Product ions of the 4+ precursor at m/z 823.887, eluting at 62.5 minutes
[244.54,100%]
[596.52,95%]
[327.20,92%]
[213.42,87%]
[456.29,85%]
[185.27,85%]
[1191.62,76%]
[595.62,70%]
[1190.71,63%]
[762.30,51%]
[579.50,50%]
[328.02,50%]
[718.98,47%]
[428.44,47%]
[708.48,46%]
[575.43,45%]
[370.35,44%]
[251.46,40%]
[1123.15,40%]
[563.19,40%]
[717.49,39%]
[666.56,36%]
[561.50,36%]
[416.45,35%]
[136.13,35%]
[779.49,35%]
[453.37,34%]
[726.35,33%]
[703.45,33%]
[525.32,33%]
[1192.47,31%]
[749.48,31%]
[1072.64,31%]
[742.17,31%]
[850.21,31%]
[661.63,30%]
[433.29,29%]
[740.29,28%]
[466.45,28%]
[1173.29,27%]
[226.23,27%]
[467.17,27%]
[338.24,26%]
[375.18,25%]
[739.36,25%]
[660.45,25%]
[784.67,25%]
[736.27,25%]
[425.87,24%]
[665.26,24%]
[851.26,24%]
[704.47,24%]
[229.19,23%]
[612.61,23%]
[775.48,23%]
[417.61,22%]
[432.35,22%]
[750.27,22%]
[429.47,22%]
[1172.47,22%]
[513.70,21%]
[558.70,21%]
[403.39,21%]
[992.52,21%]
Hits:
* SLHDPDGQ(+0.98)VVTYVSEAHEHDGYLYLGSFR (25%)
Fragment assignments: Y immonium 136.13, b3 338.24, y7(2+) 428.44, b4 453.37, y4 466.45, b10(2+) 525.32, y5 579.50, b6 665.26, b20(3+) 740.29, y6 742.17, b16(2+) 850.21, y10-H2O or y20(2+) 1172.47, y10 1190.71

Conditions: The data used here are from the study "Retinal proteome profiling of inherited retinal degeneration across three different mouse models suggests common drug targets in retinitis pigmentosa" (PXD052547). The sample under study is from Mus musculus. Sample details: material: retina; genotype: RhoP23H/WT heterozygous; health: retinitis pigmentosa model (autosomal dominant). The peptides result from digestion with trypsin. Precursors were fragmented using HCD; instrument: Orbitrap Fusion Lumos. Fragment m/z values are accurate only to about 0.5.